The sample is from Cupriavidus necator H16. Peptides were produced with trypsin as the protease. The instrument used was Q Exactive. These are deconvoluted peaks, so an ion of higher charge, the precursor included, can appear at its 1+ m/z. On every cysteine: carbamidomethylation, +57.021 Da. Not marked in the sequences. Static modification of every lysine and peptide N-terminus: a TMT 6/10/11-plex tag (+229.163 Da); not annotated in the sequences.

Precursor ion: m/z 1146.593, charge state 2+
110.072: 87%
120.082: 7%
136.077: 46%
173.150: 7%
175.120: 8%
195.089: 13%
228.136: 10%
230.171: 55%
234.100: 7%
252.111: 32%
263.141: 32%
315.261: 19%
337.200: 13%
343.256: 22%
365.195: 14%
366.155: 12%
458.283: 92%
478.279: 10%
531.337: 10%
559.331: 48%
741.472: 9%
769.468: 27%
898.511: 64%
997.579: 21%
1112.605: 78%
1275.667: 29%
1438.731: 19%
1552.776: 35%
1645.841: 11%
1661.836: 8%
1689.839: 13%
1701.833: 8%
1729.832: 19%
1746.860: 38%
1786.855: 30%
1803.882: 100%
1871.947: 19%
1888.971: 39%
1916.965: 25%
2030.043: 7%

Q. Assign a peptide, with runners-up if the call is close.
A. IDTPIEVDYYNHGGILPF
Estimated confidence: 0.99
Other contenders: n/a

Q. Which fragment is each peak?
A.
  110.072 H immonium
  120.082 F immonium
  136.077 Y immonium
  195.089 internal-HG
  228.136 internal-GGI
  230.171 intact tag
  252.111 internal-NH
  263.141 y2
  315.261 a1
  343.256 b1
  365.195 internal-HGGI
  366.155 internal-NHGG
  458.283 b2
  531.337 a3
  559.331 b3
  741.472 a5
  769.468 b5
  898.511 b6
  997.579 b7
  1112.605 b8
  1275.667 b9
  1438.731 b10
  1552.776 b11
  1661.836 a12
  1689.839 b12
  1729.832 b13-NH3
  1746.860 b13
  1786.855 b14-NH3
  1803.882 b14
  1888.971 a15
  1916.965 b15
  2030.043 b16

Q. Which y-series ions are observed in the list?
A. y2.

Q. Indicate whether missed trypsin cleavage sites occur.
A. No missed cleavages.

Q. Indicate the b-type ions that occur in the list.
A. b1, b2, b3, b5, b6, b7, b8, b9, b10, b11, b12, b13, b14, b15 and b16.

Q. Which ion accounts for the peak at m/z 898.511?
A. Peak m/z 898.511 -> b6: the first 6 residues (IDTPIE), charge 1+.